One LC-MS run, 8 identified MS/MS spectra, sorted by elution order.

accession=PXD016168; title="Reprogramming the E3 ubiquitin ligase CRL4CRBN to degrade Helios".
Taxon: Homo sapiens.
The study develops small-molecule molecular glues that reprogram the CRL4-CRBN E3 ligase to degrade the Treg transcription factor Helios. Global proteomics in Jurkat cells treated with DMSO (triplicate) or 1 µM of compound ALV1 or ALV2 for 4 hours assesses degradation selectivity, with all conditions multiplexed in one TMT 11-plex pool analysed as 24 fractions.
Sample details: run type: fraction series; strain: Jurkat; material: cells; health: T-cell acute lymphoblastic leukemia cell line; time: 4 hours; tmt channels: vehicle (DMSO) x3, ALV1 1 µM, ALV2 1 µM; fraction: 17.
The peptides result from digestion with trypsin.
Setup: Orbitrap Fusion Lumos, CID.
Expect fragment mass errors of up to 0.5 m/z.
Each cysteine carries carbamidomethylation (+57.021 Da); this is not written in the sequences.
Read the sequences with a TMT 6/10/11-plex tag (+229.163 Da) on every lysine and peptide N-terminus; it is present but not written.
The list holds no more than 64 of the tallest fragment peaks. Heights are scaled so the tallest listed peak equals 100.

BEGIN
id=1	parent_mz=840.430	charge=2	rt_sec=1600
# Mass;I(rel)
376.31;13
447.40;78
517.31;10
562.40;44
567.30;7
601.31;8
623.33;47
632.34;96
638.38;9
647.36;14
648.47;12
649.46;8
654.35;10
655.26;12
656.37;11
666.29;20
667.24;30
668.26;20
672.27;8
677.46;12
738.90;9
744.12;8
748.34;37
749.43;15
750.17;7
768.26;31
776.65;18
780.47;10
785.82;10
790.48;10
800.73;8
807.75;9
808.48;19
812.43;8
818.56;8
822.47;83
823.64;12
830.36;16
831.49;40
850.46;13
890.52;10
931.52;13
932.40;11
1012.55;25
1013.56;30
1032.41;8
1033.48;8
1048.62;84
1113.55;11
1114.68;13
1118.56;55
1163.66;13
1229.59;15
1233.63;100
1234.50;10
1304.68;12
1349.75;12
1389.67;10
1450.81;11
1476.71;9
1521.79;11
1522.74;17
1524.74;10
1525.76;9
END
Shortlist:
1. TGEDGSNLDDAK (near certain)
Modifications: only the fixed ones | Calculated mass: 1678.8416 Da | Explained intensity: 45% | Backbone bonds with an ion: 8 of 11 | Organism: Homo sapiens | Measured neutral mass: 1678.845 Da
Peaks accounted for: y1 = 376.31, y2 = 447.40, y3 = 562.40, y4 = 677.46, y5 = 790.48, y8 = 1048.62, y9 = 1163.66, y11 = 1349.75, b3 = 517.31, b4 = 632.34, b7 = 890.52, b9 = 1118.56, b10 = 1233.63, b11 = 1304.68, precursor-H2O^2+ = 831.49, b10 iso1 = 1234.50

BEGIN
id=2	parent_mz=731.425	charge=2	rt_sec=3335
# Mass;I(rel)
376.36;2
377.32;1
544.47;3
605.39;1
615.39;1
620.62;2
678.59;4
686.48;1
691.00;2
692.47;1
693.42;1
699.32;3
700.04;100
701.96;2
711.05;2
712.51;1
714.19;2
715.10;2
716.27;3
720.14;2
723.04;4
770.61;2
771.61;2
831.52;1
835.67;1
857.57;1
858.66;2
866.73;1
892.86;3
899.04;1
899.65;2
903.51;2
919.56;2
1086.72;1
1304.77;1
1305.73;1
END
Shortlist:
1. M[+15.9949]VESPPSLK (very likely)
Modifications: oxidation on M1 | Calculated mass: 1460.8314 Da | Explained intensity: 4% | Backbone bonds with an ion: 1 of 8 | Organism: Homo sapiens | Measured neutral mass: 1460.835 Da
Peaks accounted for: y5 = 770.61, b5-H2O = 771.61, a6 = 858.66

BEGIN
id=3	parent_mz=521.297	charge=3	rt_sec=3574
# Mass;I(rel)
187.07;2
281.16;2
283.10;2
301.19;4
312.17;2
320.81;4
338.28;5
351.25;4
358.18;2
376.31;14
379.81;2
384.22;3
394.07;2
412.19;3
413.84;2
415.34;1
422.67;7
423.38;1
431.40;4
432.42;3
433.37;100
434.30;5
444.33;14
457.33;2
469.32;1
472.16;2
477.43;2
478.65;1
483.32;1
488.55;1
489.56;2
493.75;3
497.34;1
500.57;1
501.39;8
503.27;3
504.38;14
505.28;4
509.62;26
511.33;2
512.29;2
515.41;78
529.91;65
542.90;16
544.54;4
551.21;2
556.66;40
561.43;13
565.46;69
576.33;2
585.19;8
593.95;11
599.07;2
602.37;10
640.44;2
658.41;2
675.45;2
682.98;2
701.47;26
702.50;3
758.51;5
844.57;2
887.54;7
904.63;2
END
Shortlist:
1. ICVVGENGAGK (near certain)
Modifications: only the fixed ones | Calculated mass: 1560.8700 Da | Explained intensity: 79% | Backbone bonds with an ion: 9 of 10 | Organism: Homo sapiens | Measured neutral mass: 1560.869 Da
Peaks accounted for: y1 = 376.31, y2 = 433.37, y3 = 504.38, y4 = 561.43, y5 = 675.45, y5^2+ = 338.28, y7^2+ = 431.40, b2 = 503.27, b3 = 602.37, b4 = 701.47, b5 = 758.51, b6 = 887.54, b6^2+ = 444.33, b7^2+ = 501.39, b8^2+ = 529.91, b9^2+ = 565.46, b10^2+ = 593.95, y5-NH3 = 658.41, b9-H2O^2+ = 556.66, precursor-H2O^3+ = 515.41, y2 iso1 = 434.30, y3 iso1 = 505.28, b4 iso1 = 702.50

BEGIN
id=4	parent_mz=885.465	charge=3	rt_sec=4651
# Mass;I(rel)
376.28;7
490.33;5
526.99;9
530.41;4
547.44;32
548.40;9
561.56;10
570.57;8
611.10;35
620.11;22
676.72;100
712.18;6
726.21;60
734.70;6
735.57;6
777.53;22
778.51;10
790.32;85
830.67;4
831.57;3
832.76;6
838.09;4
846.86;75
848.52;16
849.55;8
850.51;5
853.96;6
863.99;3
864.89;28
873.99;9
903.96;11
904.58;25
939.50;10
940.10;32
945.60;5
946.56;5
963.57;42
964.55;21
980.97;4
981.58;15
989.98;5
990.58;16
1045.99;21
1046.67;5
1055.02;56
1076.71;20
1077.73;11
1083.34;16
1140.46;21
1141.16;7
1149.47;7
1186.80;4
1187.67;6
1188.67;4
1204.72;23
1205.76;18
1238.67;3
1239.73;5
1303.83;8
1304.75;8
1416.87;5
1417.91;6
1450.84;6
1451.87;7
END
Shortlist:
1. NPNASHSDSVLVQIDATEGNK (near certain)
Modifications: only the fixed ones | Calculated mass: 2653.3713 Da | Explained intensity: 77% | Backbone bonds with an ion: 12 of 20 | Organism: Homo sapiens | Measured neutral mass: 2653.373 Da
Peaks accounted for: y1 = 376.28, y2 = 490.33, y3 = 547.44, y5 = 777.53, y6 = 848.52, y7 = 963.57, y8 = 1076.71, y9 = 1204.72, y10 = 1303.83, y11 = 1416.87, b8^2+ = 526.99, b9^2+ = 570.57, b10 = 1238.67, b10^2+ = 620.11, b11^2+ = 676.72, b12 = 1450.84, b12^2+ = 726.21, b13^2+ = 790.32, b14^2+ = 846.86, b15^2+ = 903.96, b16^2+ = 939.50, b18^2+ = 1055.02, b19^2+ = 1083.34, b20^2+ = 1140.46, y3-NH3 = 530.41, y7-H2O = 945.60, y7-NH3 = 946.56, y9-H2O = 1186.80, y9-NH3 = 1187.67, b10-H2O^2+ = 611.10, y3 iso1 = 548.40, y5 iso1 = 778.51, y6 iso1 = 849.55, y7 iso1 = 964.55, y8 iso1 = 1077.73, y9-NH3 iso1 = 1188.67, y9 iso1 = 1205.76, y10 iso1 = 1304.75, y11 iso1 = 1417.91

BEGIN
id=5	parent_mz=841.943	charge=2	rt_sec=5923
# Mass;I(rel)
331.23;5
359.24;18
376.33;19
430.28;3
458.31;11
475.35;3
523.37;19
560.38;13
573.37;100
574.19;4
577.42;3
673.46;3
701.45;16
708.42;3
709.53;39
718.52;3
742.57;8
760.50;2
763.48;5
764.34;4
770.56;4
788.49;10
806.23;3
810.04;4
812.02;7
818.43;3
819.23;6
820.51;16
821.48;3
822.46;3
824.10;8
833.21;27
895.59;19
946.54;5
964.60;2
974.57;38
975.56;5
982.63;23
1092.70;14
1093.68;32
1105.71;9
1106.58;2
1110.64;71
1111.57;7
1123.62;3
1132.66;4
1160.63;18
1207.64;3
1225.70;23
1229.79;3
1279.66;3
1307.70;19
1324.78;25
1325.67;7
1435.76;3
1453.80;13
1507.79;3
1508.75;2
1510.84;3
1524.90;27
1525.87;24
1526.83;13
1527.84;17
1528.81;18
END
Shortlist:
1. EVDQSGEWFK (near certain)
Modifications: only the fixed ones | Calculated mass: 1681.8717 Da | Explained intensity: 74% | Backbone bonds with an ion: 8 of 9 | Organism: Homo sapiens | Measured neutral mass: 1681.871 Da
Peaks accounted for: y1 = 376.33, y2 = 523.37, y3 = 709.53, y5 = 895.59, y6 = 982.63, y7 = 1110.64, y8 = 1225.70, y9 = 1324.78, b1 = 359.24, b2 = 458.31, b3 = 573.37, b4 = 701.45, b5 = 788.49, b7 = 974.57, b8 = 1160.63, b9 = 1307.70, y4-H2O = 820.51, y6-H2O = 964.60, y7-H2O = 1092.70, y7-NH3 = 1093.68, y8-H2O = 1207.64, b5-H2O = 770.56, a1 = 331.23, a2 = 430.28, a4 = 673.46, a5 = 760.50, a7 = 946.54, a8 = 1132.66, a9 = 1279.66, precursor-H2O^2+ = 833.21, b3 iso1 = 574.19, b7 iso1 = 975.56, y7 iso1 = 1111.57, y9 iso1 = 1325.67

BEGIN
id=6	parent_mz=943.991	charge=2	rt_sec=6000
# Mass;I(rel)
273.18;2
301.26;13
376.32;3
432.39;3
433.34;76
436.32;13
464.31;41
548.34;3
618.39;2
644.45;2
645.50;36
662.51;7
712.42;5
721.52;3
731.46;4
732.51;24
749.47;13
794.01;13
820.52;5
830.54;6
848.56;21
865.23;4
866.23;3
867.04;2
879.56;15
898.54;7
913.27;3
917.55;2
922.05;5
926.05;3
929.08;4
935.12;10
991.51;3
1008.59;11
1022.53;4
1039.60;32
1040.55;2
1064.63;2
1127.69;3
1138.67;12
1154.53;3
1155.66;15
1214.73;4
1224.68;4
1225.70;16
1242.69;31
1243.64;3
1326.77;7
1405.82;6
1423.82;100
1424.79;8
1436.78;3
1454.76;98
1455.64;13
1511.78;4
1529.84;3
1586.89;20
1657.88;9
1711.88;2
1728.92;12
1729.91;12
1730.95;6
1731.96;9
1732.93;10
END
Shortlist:
1. AYPTSVCFSPDGK (near certain)
Modifications: only the fixed ones | Calculated mass: 1885.9650 Da | Explained intensity: 87% | Backbone bonds with an ion: 12 of 12 | Organism: Homo sapiens | Measured neutral mass: 1885.967 Da
Peaks accounted for: y1 = 376.32, y2 = 433.34, y3 = 548.34, y4 = 645.50, y5 = 732.51, y6 = 879.56, y7 = 1039.60, y8 = 1138.67, y9 = 1225.70, y10 = 1326.77, y11 = 1423.82, y11^2+ = 712.42, y12 = 1586.89, y12^2+ = 794.01, b1 = 301.26, b2 = 464.31, b4 = 662.51, b5 = 749.47, b6 = 848.56, b7 = 1008.59, b8 = 1155.66, b9 = 1242.69, b11 = 1454.76, b12 = 1511.78, y7-NH3 = 1022.53, y11-H2O = 1405.82, b4-H2O = 644.45, b5-H2O = 731.46, b6-H2O = 830.54, b7-NH3 = 991.51, b9-H2O = 1224.68, b11-H2O = 1436.78, a1 = 273.18, a2 = 436.32, a5 = 721.52, a6 = 820.52, a8 = 1127.69, a9 = 1214.73, precursor-H2O^2+ = 935.12, y7 iso1 = 1040.55, b9 iso1 = 1243.64, y11 iso1 = 1424.79, b11 iso1 = 1455.64

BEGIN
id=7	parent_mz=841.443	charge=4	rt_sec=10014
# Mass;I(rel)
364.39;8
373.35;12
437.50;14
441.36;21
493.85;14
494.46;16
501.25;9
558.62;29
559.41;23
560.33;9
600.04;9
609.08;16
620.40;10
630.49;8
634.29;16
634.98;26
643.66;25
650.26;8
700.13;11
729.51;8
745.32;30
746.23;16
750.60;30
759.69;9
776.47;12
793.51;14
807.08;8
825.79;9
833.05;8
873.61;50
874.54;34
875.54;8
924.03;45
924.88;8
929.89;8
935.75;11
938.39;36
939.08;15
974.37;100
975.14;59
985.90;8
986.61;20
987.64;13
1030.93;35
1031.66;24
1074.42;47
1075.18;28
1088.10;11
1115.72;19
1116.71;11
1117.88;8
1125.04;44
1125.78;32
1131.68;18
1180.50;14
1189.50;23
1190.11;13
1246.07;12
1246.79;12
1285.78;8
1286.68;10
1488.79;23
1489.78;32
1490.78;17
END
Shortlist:
1. TLDWQLETSITKPFDECGGTTHVLR (very likely)
Modifications: only the fixed ones | Calculated mass: 3361.7382 Da | Explained intensity: 37% | Backbone bonds with an ion: 8 of 24 | Organism: Homo sapiens | Measured neutral mass: 3361.743 Da
Peaks accounted for: y13 = 1488.79, y15^2+ = 974.37, y16^2+ = 1030.93, y17^2+ = 1074.42, y18^2+ = 1125.04, y19^2+ = 1189.50, y20^2+ = 1246.07, y22^3+ = 935.75, b5^2+ = 437.50, b7 = 1115.72, b8^2+ = 609.08, b12^2+ = 938.39, b9-H2O = 1285.78, b9-NH3 = 1286.68, b5 or y21^3+ = 873.61, b6 or b13^2+ = 986.61, b7 iso1 = 1116.71

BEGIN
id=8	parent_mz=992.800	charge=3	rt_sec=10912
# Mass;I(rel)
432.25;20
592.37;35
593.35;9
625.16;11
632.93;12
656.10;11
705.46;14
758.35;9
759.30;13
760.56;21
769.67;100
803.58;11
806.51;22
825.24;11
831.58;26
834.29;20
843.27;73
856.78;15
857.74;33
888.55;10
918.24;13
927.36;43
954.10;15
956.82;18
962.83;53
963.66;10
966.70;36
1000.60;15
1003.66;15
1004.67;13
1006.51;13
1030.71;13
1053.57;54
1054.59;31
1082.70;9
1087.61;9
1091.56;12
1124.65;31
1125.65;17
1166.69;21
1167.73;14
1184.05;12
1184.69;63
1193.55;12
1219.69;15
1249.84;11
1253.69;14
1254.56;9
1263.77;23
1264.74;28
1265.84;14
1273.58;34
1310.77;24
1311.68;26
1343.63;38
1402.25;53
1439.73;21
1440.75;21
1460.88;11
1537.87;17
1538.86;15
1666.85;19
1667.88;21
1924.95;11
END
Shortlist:
1. MVQTAAGDYSGNIEWASCTLCSAVR (near certain)
Modifications: only the fixed ones | Calculated mass: 2975.3779 Da | Explained intensity: 53% | Backbone bonds with an ion: 13 of 24 | Organism: Homo sapiens | Measured neutral mass: 2975.378 Da
Peaks accounted for: y5 = 592.37, y6 = 705.46, y7 = 806.51, y8 = 966.70, y9 = 1053.57, y10 = 1124.65, y12 = 1439.73, b5 = 760.56, b6 = 831.58, b7 = 888.55, b8 = 1003.66, b9 = 1166.69, b10 = 1253.69, b13 = 1537.87, b13^2+ = 769.67, b15^2+ = 927.36, b16^2+ = 962.83, b20^2+ = 1193.55, b15-H2O^2+ = 918.24, a6 = 803.58, y11^2+ or b11^2+ = 656.10, b14-H2O^2+ or y14-H2O^2+ = 825.24, y14^2+ or b14^2+ = 834.29, b11 or y11 = 1310.77, y14 or b14 = 1666.85, y5 iso1 = 593.35, y9 iso1 = 1054.59, y10 iso1 = 1125.65, b9 iso1 = 1167.73, b10 iso1 = 1254.56, y12 iso1 = 1440.75, b13 iso1 = 1538.86